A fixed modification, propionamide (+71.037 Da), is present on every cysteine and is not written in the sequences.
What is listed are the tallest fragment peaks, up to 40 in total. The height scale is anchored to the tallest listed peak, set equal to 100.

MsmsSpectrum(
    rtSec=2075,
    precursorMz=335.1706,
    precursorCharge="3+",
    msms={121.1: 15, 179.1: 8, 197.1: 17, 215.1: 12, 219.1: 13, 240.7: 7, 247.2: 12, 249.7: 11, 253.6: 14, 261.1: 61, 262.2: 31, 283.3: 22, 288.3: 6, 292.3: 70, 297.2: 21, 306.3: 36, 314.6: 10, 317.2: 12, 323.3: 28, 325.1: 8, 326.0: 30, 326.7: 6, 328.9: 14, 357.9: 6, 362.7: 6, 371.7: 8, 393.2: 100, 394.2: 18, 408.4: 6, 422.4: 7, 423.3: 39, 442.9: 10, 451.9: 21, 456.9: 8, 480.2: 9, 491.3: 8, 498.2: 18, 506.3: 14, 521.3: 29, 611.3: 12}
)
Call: TSHTAIMSR, almost certain, 99%
Modified residues: none | Precursor mass error: -1.7 ppm | Bond coverage: 5 of 8 | Source protein: Phosphoenolpyruvate-protein phosphotransferase (ptsI, Q183J1) | Position in protein: 186-194 | Precursor neutral mass: 1002.490 Da
Fragment matches: 197.1 y3^2+; 240.7 b5-18^2+; 249.7 b5^2+; 253.6 y4^2+; 262.2 y2; 297.2 b6-18^2+; 306.3 b6^2+; 362.7 b7-18^2+; 371.7 b7^2+; 393.2 y3; 394.2 y3 isotope; 408.4 y7^2+; 442.9 y8-18^2+; 451.9 y8^2+; 480.2 b5-18; 498.2 b5; 506.3 y4; 611.3 b6

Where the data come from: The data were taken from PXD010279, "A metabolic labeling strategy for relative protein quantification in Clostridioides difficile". Organism of origin: Clostridioides difficile 630. Sample conditions: strain: 630Δerm; material: cells; extract: cytosolic protein fraction; medium: brain heart infusion (BHI) complex medium; time: late exponential phase; internal standard: 15N-labelled cells grown on 15N-CDCM. Digest: trypsin. The instrument in this experiment was LTQ Orbitrap Velos; ions were fragmented by CID. The fragment scans are low resolution (about ±0.5 m/z).